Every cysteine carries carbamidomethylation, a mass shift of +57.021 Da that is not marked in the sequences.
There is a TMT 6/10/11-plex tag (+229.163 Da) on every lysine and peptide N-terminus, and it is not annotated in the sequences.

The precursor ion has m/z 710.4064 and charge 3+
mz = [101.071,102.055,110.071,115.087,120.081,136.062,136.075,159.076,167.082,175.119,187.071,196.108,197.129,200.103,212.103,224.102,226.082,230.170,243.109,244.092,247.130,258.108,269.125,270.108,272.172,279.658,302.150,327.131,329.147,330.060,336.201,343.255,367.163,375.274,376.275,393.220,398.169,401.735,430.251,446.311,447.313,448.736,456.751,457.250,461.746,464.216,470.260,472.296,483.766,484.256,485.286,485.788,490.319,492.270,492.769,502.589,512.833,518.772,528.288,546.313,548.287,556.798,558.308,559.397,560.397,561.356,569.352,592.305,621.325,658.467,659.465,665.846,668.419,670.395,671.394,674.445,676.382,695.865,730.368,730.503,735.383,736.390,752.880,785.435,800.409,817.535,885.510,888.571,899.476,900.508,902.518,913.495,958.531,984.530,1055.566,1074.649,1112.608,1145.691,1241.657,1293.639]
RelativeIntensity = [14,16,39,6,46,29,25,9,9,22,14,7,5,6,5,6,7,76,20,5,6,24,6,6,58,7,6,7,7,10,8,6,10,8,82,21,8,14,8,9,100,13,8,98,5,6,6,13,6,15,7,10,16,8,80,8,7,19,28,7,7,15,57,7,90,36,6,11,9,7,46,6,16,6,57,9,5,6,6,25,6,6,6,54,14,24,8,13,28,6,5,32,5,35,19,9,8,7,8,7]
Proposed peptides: {"AEQINQAAGEASAVLAK": "very strong, 99%"}
Molecular formula: C86[13C]8H159N23[15N]2O30 | Theoretical neutral mass: 2128.1894 Da | Cleavages seen: 14 of 16 | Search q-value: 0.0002 | Source protein: Stomatin-like protein 2, mitochondrial (Stoml2, Q4FZT0) | Location: 234-250 | Protein's organism: Rattus norvegicus | Neutral mass: 2128.197 Da | Stretches of unproven order: A1-E2, G9-E10
Interpreted peaks: immonium Q (101.071); immonium E (102.055); int(AAG) (200.103); cleaved tag (230.170); int(AGE) (258.108); int(AAGE) (329.147); y1 (376.275); b2 (430.251); y2 (447.313); b3 (558.308); y3 (560.397); y4 (659.465); b4 (671.394); y5 (730.503); b5 (785.435); y6 (817.535); y7 (888.571); b6 (913.495); b7 (984.530); b8 (1055.566)

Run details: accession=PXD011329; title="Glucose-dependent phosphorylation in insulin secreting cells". Organism of origin: Rattus norvegicus. Sample details: strain: INS-1E; material: cell lysate; medium: Krebs-Ringer bicarbonate HEPES buffer; extract: TiO2 phosphopeptide-enriched; multiplexed conditions: high glucose 16.7 mM and low glucose 2.5 mM at 5, 30 and 60 min. enzyme=trypsin. Instrument of acquisition: LTQ Orbitrap Elite.